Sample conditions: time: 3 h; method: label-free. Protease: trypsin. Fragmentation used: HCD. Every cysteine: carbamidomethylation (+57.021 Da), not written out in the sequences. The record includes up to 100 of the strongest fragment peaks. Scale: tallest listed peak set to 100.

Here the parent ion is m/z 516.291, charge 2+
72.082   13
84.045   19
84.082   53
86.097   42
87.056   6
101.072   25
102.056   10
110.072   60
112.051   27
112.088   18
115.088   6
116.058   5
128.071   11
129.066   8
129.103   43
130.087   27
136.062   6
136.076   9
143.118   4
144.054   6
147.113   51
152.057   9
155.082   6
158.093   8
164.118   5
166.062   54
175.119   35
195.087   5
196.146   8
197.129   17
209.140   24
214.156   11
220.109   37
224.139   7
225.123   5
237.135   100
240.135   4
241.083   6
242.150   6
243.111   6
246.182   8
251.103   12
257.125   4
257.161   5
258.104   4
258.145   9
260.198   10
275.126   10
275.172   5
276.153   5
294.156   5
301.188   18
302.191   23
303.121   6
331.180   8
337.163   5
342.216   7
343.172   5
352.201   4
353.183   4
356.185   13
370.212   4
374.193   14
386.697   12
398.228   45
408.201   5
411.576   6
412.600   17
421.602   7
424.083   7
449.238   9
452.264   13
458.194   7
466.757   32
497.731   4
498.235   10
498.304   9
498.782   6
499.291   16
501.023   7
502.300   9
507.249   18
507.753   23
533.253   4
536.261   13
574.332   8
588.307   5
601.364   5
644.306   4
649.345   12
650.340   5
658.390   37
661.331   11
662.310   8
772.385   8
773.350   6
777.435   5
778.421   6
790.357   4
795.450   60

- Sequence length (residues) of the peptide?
  It contains 9 residues.

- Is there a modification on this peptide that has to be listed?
  No, nothing to report.

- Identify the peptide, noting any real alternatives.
  1) VHHGVNQLK [99%]

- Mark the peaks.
  72.08 is Imm-V, 84.05 is Imm-Q-NH3, 84.08 is Imm-K-NH3, 86.10 is Imm-L/I, 87.06 is Imm-N, 101.07 is Imm-Q, 110.07 is Imm-H, 129.10 is y1-H2O, 130.09 is y1-NH3, 147.11 is y1, 195.09 is int(HG), 209.14 is a2, 214.16 is int(QL-CO), 237.14 is b2, 242.15 is int(QL), 243.11 is int(NQ), 260.20 is y2, 275.13 is int(HH), 294.16 is int(HGV), 301.19 is y5²⁺, 356.19 is b3-H2O, 374.19 is b3, 386.70 is b7²⁺, 398.23 is y7²⁺, 408.20 is int(HGVN), 466.76 is y8²⁺, 502.30 is y4, 601.36 is y5, 658.39 is y6, 772.39 is b7, 778.42 is y7-NH3, 795.45 is y7

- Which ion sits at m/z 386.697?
  That's b7²⁺ at m/z 386.697, in other words the first 7 residues (VHHGVNQ), charge 2+.

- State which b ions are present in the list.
  b2, b3 and b7.

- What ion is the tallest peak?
  The peak at m/z 237.135 is the ion b2, which here means the first 2 residues (VH), charge 1+.

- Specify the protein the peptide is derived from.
  Large ribosomal subunit protein eL15 (RPL15, P61313), residues 85 to 93.